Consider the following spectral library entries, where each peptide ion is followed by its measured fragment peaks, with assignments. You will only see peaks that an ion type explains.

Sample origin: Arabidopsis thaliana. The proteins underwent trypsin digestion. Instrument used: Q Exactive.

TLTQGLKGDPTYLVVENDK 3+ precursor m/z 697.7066
376.180 25 y3+
505.228 43 y4+
547.799 15 b11-H2O++
589.311 6 y10++
596.338 7 b6-H2O+
604.294 100 y5+
629.330 12 b12-H2O++
638.335 6 b12++
739.388 10 y13++
816.454 88 y7+
824.435 17 y15++
879.455 11 y16-H2O++
888.474 7 y16++
896.488 9 b9-H2O+
914.499 48 b9+
929.987 13 y17-H2O++
938.990 53 y17++
979.512 54 y8+
1080.556 8 y9+
1094.590 66 b11-H2O+
1112.600 59 b11+
1159.594 12 y10-H2O+
1177.615 48 y10+
1275.666 48 b12+
1349.665 39 y12+
1477.755 14 y13+
Probability correct: 99%

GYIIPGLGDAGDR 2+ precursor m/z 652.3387
334.176 19 b3+
418.204 9 y4+
429.211 14 y9++
590.253 5 y6+
703.342 3 y7+
760.364 9 y8+
839.410 4 y9-H2O+
857.416 100 y9+
970.500 9 y10+
Probability correct: 99%